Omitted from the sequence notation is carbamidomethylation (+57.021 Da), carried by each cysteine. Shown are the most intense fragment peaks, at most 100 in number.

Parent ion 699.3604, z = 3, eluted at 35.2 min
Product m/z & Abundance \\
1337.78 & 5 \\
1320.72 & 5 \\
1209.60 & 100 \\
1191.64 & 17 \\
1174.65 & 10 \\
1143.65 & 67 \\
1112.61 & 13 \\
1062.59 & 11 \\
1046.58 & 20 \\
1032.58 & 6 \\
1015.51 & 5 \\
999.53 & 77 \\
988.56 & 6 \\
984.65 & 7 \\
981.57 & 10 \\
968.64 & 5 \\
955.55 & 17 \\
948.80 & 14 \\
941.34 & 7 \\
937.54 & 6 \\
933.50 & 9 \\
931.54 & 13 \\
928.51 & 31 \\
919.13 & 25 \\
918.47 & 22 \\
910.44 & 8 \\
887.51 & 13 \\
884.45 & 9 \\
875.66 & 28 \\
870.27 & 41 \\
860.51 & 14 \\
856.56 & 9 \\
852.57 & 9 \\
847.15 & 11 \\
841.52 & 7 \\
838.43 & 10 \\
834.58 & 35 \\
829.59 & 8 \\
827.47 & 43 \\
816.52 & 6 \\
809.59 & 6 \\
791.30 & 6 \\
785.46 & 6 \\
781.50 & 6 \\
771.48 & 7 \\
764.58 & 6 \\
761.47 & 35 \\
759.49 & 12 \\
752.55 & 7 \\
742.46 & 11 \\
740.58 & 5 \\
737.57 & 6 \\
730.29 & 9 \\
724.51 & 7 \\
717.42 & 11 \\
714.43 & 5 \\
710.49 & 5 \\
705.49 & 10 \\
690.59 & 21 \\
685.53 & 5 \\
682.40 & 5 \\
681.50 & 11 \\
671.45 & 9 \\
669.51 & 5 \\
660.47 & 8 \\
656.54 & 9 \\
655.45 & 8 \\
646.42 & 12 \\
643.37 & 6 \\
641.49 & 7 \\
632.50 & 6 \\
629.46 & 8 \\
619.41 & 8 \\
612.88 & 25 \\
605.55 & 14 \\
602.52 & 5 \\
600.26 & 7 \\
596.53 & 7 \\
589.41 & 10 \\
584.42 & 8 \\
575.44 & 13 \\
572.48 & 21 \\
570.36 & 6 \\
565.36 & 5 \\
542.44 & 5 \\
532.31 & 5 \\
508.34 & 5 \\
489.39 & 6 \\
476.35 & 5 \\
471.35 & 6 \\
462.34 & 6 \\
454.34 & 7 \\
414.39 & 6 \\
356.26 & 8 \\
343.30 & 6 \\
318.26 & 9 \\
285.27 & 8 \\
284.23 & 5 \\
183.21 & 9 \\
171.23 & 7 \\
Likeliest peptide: AVFVDNLQPIATPRPVDDE
How sure: 0.99
Mods: none
Chemical formula: C93H146N24O31
Monoisotopic mass: 2095.0586 Da
Precursor mass error: +0.4 ppm
Intensity explained: 34%
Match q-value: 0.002
Observed mass: 2095.059 Da
Fragment matches:
- 171.23: b2
- 318.26: b3
- 532.31: b5
- 605.55: y11²⁺
- 646.42: b6
- 669.51: y12²⁺
- 730.29: y6
- 742.46: b7-NH3
- 759.49: b7
- 761.47: b14²⁺
- 827.47: y7
- 887.51: b8
- 910.44: y8-H2O
- 928.51: y8
- 984.65: b9
- 999.53: y9
- 1112.61: y10
- 1191.64: y11-H2O
- 1209.60: y11
- 1320.72: y12-NH3
- 1337.78: y12

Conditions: Experimental condition: run type: fraction series; organism: Candidatus Nanohaloarchaeum antarcticus with Halorubrum lacusprofundi (enrichment co-culture); material: cells (whole cell protein extract); extract: SDS-PAGE gel slice, in-gel trypsin digest; fraction: gel slice 52-95 kDa. Proteolysis was carried out with trypsin. These spectra were measured on Orbitrap Fusion Lumos. Fragments were measured at unit resolution, so match them within 0.5 m/z.